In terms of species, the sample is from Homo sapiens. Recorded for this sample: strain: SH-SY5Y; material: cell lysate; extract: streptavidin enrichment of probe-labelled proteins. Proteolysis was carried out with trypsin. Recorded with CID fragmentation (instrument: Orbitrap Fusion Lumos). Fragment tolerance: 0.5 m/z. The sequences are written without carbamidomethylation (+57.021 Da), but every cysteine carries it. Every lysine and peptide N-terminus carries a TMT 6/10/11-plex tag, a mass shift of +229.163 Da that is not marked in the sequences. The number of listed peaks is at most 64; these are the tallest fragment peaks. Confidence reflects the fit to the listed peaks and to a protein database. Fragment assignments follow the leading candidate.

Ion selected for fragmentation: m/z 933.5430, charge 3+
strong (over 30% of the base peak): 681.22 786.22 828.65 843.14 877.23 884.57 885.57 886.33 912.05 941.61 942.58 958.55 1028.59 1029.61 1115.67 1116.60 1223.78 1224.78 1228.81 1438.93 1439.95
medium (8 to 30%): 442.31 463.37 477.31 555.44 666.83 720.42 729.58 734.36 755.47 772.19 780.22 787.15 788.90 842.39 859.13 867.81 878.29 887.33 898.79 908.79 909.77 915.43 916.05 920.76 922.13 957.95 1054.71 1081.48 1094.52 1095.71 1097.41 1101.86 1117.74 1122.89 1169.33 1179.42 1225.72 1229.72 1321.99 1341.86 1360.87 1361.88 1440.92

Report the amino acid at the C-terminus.
That is lysine (K).

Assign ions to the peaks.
{"y(2)": 463.37, "y(6)": 941.61, "y(7)": 1028.59, "y(8)": 1115.67, "y(10)": 1341.86, "y(11)": 1438.93, "y(12) 2+": 788.90, "y(14) 2+": 909.77, "y(18) 2+": 1122.89, "y(19) 2+": 1179.42, "b(2)": 442.31, "b(3)": 555.44, "b(5)": 755.47, "b(6)": 884.57, "b(9)": 1223.78, "b(10)": 1360.87, "b(10) 2+": 681.22, "b(11) 2+": 729.58, "b(12) 2+": 786.22, "b(11)-H2O": 1439.95, "b(14)-H2O 2+": 877.23, "b(15)-H2O 2+": 920.76, "y(9) or y(20) 2+": 1228.81, "b(6) 13C": 885.57, "y(6) 13C": 942.58, "y(7) 13C": 1029.61, "y(8) 13C": 1116.60, "b(9) 13C": 1224.78, "b(10) 13C": 1361.88, "b(11)-H2O 13C": 1440.92}

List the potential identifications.
LVLSLEPLEHPLISSPSFFSK, 99%

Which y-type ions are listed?
y2, y6, y7, y8, y10, y11, y12, y14, y18 and y19.

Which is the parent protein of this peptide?
Telomere-associated protein RIF1 (RIF1, Q5UIP0), residues 453 to 473.

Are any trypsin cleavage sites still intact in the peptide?
No.

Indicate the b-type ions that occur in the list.
b2, b3, b5, b6, b9, b10, b11 and b12.